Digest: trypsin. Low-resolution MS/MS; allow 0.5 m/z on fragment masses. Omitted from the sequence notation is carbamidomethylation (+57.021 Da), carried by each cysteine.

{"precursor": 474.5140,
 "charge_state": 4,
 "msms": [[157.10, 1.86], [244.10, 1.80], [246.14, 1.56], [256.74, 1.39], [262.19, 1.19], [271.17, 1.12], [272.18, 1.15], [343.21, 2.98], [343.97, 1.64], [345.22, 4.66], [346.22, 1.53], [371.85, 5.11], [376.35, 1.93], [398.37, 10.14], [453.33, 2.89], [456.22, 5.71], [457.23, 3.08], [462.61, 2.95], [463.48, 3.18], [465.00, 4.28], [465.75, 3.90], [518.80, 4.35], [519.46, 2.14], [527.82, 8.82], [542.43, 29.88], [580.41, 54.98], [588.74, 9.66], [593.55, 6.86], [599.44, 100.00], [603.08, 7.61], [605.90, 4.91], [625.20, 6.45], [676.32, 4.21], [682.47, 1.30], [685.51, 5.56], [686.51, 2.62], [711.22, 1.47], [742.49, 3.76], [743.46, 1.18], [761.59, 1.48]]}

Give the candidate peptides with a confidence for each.
  VGNPREDGTQVGPIISKK: secure

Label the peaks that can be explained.
345.22 [y3-NH3], 371.85 [y7²⁺], 518.80 [b10-H2O²⁺], 527.82 [b10²⁺], 542.43 [y15³⁺], 580.41 [y16³⁺], 588.74 [y5], 599.44 [y17³⁺], 605.90 [b12²⁺], 685.51 [y6], 742.49 [y7], 743.46 [y7+i]

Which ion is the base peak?
That's y17³⁺ at m/z 599.44, in other words the last 17 residues (GNPREDGTQVGPIISKK), charge 3+.

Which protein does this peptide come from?
Putative aldehyde dehydrogenase (SAV2122, Q99SD6), residues 308 to 325.